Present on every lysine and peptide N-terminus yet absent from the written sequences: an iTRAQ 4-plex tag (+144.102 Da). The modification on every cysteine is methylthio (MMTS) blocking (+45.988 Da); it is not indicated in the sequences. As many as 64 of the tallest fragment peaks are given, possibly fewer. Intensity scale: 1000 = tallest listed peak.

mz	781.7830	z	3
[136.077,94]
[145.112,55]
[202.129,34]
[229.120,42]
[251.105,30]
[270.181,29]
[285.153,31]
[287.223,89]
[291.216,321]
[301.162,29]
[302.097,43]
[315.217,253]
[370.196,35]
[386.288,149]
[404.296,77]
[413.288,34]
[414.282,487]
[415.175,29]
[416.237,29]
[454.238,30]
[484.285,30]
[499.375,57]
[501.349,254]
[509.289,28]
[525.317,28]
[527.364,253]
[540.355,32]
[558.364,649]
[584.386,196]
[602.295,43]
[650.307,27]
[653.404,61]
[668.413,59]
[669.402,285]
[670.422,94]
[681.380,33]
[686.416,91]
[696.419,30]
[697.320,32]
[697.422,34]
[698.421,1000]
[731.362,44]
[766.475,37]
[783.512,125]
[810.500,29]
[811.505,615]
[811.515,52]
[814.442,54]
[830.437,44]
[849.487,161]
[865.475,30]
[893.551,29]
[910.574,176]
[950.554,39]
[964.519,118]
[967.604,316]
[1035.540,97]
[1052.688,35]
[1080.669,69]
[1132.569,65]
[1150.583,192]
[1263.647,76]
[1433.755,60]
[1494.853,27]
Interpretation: GLVLGNLVGLIDADYQGPLK 99%
Explained intensity: 78% | Backbone bonds with an ion: 19 of 19 | Protein match: dUTP diphosphatase (DN052_06435, A0A2W1K6J0) | Protein positions: 77-96 | Measured neutral mass: 2342.327 Da
Fragment annotation:
- 698.421: b6
- 558.364: y4
- 414.282: b3
- 291.216: y1
- 967.604: b9
- 669.402: y5-NH3
- 501.349: y3
- 315.217: b2
- 527.364: b4
- 584.386: b5
- 1150.583: y9
- 910.574: b8
- 849.487: y6
- 386.288: a3
- 783.512: a7
- 964.519: y7
- 1035.540: y8
- 136.077: imm(Y)
- 686.416: y5
- 287.223: a2
- 404.296: y2
- 1263.647: y10
- 1080.669: b10
- 1132.569: y9-H2O
- 1433.755: y12
- 814.442: y14-H2O 2+
- 811.515: b7
- 302.097: int. DAD
- 950.554: b9-NH3
- 1052.688: a10
- 202.129: b1
- 540.355: y4-H2O
- 285.153: int. LGN
- 893.551: b8-NH3
- 270.181: int. VLG
- 1494.853: b14

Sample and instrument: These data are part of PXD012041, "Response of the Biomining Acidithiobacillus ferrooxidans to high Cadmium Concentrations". The origin of the sample is Acidithiobacillus ferrooxidans ATCC 53993. Sample details: strain: ATCC 53993; material: cells; itraq mix: control (114), adapted to 100 mM CdSO4 (115), 60 min shock in 75 mM CdSO4 (116). Protein cleavage by trypsin. Instrument: TripleTOF 5600.